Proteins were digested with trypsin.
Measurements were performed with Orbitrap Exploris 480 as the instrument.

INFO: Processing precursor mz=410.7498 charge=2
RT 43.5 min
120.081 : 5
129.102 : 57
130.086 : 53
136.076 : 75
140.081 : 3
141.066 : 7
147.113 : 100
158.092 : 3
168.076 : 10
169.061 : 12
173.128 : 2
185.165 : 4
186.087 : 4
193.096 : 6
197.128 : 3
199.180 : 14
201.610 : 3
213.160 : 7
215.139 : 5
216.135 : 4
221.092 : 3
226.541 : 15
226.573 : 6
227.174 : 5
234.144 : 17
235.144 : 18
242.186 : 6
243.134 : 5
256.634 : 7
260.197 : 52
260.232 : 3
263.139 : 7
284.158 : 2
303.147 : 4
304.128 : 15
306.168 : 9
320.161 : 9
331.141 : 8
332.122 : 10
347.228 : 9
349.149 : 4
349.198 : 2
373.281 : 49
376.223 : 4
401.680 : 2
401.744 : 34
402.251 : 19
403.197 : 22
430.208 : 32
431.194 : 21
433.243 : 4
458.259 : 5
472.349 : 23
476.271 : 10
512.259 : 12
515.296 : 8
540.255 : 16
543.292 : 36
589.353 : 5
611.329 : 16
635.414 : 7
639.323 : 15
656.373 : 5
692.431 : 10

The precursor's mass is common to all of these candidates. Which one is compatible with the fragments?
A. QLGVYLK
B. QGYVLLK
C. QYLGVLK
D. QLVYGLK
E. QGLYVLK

B, that is, QGYVLLK. b and y ions with a match: 3 for A, 8 for B, 3 for C, 3 for D and 5 for E.

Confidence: 99%
Ions assigned: 129.102 (y1-H2O) | 130.086 (y1-NH3) | 136.076 (immonium Y) | 147.113 (y1) | 158.092 (a2) | 168.076 (b2-H2O) | 169.061 (b2-NH3) | 185.165 (VL-CO internal) | 186.087 (b2) | 193.096 (GY-CO internal) | 199.180 (LL-CO internal) | 213.160 (VL internal) | 221.092 (GY internal) | 227.174 (LL internal) | 235.144 (YV-CO internal) | 242.186 (y2-H2O) | 260.197 (y2) | 263.139 (YV internal) | 320.161 (GYV internal) | 331.141 (b3-H2O) | 332.122 (b3-NH3) | 349.149 (b3) | 373.281 (y3) | 376.223 (YVL internal) | 401.744 (precursor-H2O^2) | 430.208 (b4-H2O) | 431.194 (b4-NH3) | 433.243 (GYVL internal) | 472.349 (y4) | 543.292 (b5-H2O) | 635.414 (y5) | 656.373 (b6-H2O) | 692.431 (y6)